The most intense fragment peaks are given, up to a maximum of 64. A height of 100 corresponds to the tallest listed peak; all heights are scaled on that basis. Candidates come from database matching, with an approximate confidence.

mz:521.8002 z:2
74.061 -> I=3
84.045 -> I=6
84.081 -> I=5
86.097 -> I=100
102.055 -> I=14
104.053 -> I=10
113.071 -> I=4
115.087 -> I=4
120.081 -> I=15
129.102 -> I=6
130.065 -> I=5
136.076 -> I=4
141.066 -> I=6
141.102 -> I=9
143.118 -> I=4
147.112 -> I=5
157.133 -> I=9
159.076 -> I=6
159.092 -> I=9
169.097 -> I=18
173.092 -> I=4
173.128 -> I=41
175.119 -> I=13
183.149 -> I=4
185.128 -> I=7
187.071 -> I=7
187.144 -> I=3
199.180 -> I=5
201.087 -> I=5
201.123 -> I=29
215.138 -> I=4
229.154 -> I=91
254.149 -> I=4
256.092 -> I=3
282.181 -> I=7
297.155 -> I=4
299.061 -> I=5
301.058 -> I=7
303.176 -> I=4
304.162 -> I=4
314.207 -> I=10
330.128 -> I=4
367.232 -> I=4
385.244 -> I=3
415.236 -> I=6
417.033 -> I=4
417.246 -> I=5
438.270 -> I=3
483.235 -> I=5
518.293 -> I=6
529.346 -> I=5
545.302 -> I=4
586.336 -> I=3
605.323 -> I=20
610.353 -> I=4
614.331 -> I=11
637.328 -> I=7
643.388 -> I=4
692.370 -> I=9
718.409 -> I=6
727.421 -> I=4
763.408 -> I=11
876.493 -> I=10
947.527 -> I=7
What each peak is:
y2 +PL	229.154
y3 +W	415.236
b2 +SL	201.123
b3 +L	314.207
b4 +A	385.244
b4-H2O	367.232
b5-H2O	438.270
b7-H2O	610.353
a2	173.128
int(LA-CO)	157.133
int(AT)	173.092
int(LA)	185.128
Imm-T	74.061
Imm-L/I	86.097
Imm-W	159.092
Suggested sequence: SLLAAATWPL
Conf.: 0.98
Elemental formula: C50H79N11O13; Theoretical neutral mass: 1041.5859 Da; Explained intensity: 50%; Termini: one end was not made by the enzyme

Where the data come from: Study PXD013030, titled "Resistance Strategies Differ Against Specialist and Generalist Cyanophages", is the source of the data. Conditions of this sample: organism: Synechococcus; treatment: cyanophage infection. Proteolysis: trypsin. The peptide ions were fragmented by HCD; the mass spectrometer was Q Exactive.